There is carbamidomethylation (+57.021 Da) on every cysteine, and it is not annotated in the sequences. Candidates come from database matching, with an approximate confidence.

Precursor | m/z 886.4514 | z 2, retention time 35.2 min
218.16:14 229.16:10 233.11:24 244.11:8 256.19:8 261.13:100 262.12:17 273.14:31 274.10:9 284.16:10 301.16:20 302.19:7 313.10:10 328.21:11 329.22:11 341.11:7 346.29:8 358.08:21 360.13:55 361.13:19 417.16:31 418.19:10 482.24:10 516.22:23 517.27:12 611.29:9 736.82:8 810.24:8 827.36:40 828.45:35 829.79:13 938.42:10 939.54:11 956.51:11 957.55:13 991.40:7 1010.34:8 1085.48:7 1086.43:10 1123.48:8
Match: MEVVNNEEPTIVAQAK
Confidence: 99%
Theoretical neutral mass: 1770.8822 Da
Intensity explained: 58%
Bond coverage: 9 of 15
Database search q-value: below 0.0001
Organism: Bacillus subtilis
Precursor neutral mass: 1770.888 Da
Order not fixed by the main ion series: M1-E2, V4-N6, P9-I11, A15-K16
Peaks accounted for: b2 at 261.13, b3 at 360.13, y8 at 827.36, y4 at 417.16, a2 at 233.11, y5 at 516.22, b3 iso1 at 361.13, y2 at 218.16, y3-NH3 at 329.22, y9 at 956.51, y9-NH3 at 939.54, y3-H2O at 328.21, y4 iso1 at 418.19, y9-H2O at 938.42, y6-H2O at 611.29, y3 at 346.29, y10 at 1085.48

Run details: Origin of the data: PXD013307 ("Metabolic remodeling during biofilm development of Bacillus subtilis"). This sample is of Bacillus subtilis subsp. subtilis NCIB 3610 = ATCC 6051 = DSM 10 origin. Cell pellets lysed in 6 M guanidine HCl with heating, methanol precipitation, reduction/alkylation (TCEP/CAA) in urea, overnight trypsin digestion, Strata-X desalting; peptides analysed by nanoLC-MS/MS on Orbitrap instruments. Recorded for this sample: strain: NCIB 3610; material: pellicle biofilm cells; time: 28 h. Proteins were digested with trypsin. The experiment used HCD for fragmentation. Fragment masses are of low resolution, good to about 0.5 m/z.